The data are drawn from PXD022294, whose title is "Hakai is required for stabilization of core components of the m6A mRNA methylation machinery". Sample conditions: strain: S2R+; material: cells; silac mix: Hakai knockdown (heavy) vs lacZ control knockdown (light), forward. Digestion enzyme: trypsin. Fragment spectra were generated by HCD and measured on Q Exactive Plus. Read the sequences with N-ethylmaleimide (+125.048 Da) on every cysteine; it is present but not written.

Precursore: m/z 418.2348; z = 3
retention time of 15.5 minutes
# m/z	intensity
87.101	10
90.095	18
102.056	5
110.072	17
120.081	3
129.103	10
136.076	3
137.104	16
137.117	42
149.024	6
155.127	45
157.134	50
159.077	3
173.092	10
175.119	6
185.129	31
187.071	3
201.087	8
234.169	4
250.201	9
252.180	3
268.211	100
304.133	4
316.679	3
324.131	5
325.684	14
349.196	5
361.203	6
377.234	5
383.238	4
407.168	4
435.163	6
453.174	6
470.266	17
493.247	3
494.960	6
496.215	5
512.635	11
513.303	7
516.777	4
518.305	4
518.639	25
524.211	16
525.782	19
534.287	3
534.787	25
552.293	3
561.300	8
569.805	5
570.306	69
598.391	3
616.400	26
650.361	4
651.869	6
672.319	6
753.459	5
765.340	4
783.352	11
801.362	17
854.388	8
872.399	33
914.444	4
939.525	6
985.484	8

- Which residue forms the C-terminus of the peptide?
  Lysine (K)

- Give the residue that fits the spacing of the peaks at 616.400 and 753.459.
  With a residue mass of 137.059, histidine (H) matches the gap of 137.059.

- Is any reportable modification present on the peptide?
  Yes, namely a heavy SILAC label on K8 and a heavy SILAC label on K11.

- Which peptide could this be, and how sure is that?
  {"IAEGEHPK[Label:13C(6)15N(2)]DIK[Label:13C(6)15N(2)]": "confident"}

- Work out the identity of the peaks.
  268.211 [y2], 570.306 [y10^2+], 157.134 [a2], 155.127 [y1], 137.117 [y1-H2O], 185.129 [b2], 616.400 [y5], 534.787 [y9^2+], 525.782 [y9-H2O^2+], 110.072 [immonium H], 470.266 [y8^2+], 173.092 [int(AE-CO)], 250.201 [y2-H2O], 201.087 [int(AE)], 985.484 [b9], 561.300 [y10-H2O^2+], 939.525 [y8], 453.174 [int(EGEH)], 102.056 [immonium E], 324.131 [int(GEH)], 753.459 [y6], 349.196 [int(PK[Label:13C(6)15N(2)]D)], 377.234 [y6^2+], 234.169 [int(PK[Label:13C(6)15N(2)])], 383.238 [y3], 159.077 [int(EG-CO)], 493.247 [b9^2+], 598.391 [y5-H2O], 187.071 [int(EG)]

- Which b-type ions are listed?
  b2 and b9.

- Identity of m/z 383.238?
  Peak at m/z 383.238, assigned y3: the last 3 residues (DIK), charge 1+.

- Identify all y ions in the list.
  y1, y2, y3, y5, y6, y8, y9 and y10.

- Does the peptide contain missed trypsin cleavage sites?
  None.